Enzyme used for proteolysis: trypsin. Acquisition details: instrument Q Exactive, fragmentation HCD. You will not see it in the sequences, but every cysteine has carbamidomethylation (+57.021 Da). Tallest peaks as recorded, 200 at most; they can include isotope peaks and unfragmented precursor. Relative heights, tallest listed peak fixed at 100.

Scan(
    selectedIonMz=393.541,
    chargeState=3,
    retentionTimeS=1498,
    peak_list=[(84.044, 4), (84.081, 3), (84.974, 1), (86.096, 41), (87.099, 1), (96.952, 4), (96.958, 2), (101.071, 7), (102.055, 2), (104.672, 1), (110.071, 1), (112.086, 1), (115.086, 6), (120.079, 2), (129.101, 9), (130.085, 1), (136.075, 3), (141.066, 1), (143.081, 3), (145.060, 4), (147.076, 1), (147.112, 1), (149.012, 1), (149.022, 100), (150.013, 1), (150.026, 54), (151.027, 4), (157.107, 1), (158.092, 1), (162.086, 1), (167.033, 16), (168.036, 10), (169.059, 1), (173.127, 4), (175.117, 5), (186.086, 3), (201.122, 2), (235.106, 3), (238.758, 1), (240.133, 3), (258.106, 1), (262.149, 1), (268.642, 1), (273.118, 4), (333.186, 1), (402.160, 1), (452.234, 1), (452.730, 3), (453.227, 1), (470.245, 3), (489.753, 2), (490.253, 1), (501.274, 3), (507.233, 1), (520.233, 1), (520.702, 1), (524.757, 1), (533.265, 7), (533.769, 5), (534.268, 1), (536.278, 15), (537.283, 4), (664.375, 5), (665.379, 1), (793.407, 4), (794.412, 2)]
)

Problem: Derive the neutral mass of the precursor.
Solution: (m/z − 1.00728) × 3 = 1177.601 Da.

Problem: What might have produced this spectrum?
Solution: ISGQEKPTYR
Reliability: 0.99
Runners-up: none in contention

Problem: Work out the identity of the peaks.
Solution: E-H2O immonium at 84.044; K-NH3 immonium at 84.081; L/I immonium at 86.096; L/I immonium M+1 at 87.099; Q immonium at 101.071; E immonium at 102.055; R-NH3 immonium at 112.086; Y immonium at 136.075; y1-H2O at 157.107; y1-NH3 at 158.092; a2 at 173.127; y1 at 175.117; b2 at 201.122; b3-H2O at 240.133; y4^2+ at 268.642; int(SGQ) at 273.118; int(SGQE) at 402.160; y7-H2O^2+ at 452.234; y7-NH3^2+ at 452.730; y7-NH3^2+ M+1 at 453.227; y8^2+ at 489.753; y8^2+ M+1 at 490.253; y9-NH3^2+ at 524.757; y9^2+ at 533.265; y9^2+ M+1 at 533.769; y9^2+ M+2 at 534.268; y4 at 536.278; y4 M+1 at 537.283; y5 at 664.375; y5 M+1 at 665.379; y6 at 793.407; y6 M+1 at 794.412

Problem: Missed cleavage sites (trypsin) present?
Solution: None were missed.

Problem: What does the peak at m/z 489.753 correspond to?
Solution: You are looking at y8^2+ at m/z 489.753, which corresponds to the last 8 residues (GQEKPTYR), charge 2+.

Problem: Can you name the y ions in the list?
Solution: y1, y4, y5, y6, y8 and y9.

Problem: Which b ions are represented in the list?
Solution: b2.